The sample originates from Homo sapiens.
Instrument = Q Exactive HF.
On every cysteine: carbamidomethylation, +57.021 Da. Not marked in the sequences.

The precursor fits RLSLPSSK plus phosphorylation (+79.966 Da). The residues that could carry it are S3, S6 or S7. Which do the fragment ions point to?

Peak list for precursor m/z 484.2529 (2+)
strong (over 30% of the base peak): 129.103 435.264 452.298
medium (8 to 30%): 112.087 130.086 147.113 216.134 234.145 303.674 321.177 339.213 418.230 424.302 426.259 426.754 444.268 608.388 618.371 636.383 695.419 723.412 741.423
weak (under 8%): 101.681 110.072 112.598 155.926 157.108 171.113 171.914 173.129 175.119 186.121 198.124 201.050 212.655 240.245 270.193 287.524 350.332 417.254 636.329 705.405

The peptide is RLS(ph)LPSSK; the site is S3. On the basis of y(3) at 321.177 and y(4) at 418.230, the site that fits is S3, not S6. y(2) at 234.145, y(3) at 321.177 and y(4) at 418.230 can be explained by S3 but not by S7.

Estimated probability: 0.99
Labelled peaks: 112.087 is imm. R-NH3; 129.103 is y(1)-H2O; 130.086 is y(1)-NH3; 147.113 is y(1); 216.134 is y(2)-H2O; 234.145 is y(2); 270.193 is b(2); 321.177 is y(3); 339.213 is b(3)-H3PO4; 418.230 is y(4); 435.264 is prec-H3PO4^2+; 452.298 is b(4)-H3PO4; 636.383 is b(6)-H3PO4; 723.412 is b(7)-H3PO4